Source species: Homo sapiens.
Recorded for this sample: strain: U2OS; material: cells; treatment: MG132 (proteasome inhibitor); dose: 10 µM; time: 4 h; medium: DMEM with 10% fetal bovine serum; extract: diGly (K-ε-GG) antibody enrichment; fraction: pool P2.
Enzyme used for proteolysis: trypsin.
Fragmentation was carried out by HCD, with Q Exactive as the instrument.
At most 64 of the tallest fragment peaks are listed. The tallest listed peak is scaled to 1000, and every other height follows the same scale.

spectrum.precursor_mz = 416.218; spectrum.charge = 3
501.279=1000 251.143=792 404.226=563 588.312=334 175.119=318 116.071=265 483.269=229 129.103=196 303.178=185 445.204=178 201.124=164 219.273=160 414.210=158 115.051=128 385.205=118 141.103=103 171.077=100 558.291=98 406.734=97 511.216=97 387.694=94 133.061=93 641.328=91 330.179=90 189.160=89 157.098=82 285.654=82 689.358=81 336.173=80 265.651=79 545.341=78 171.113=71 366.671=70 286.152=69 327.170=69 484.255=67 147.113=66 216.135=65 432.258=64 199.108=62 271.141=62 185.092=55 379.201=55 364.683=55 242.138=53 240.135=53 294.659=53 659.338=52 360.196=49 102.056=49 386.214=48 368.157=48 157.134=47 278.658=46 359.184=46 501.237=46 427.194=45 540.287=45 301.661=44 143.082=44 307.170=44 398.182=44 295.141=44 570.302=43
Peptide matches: {"SK[GG]DLTSPTQR": "very high"}
Modifications: a diglycine remnant of ubiquitin on K2
Theoretical neutral mass: 1245.6313 Da
Intensity explained: 61%
Bond coverage: 8 of 9
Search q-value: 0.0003
Protein: Transforming growth factor beta-2 proprotein (TGFB2, P61812)
Location: 174-183
Precursor neutral mass: 1245.632 Da
Ion assignments: int. SP-CO = 157.098; int. PT-CO = 171.113; y1 = 175.119; int. SP = 185.092; int. PT = 199.108; y4-H2O++ = 242.138; y4++ = 251.143; y5-H2O++ = 285.654; y2-NH3 = 286.152; y5++ = 294.659; y2 = 303.178; int. PTQ = 327.170; b2 = 330.179; b6-H2O++ = 364.683; y3-H2O = 386.214; y3 = 404.226; b3-H2O = 427.194; b3 = 445.204; y4-H2O = 483.269; y4-NH3 = 484.255; y4 = 501.279; b4 = 558.291; y5-H2O = 570.302; y5 = 588.312; b5-H2O = 641.328; b5 = 659.338; y6 = 689.358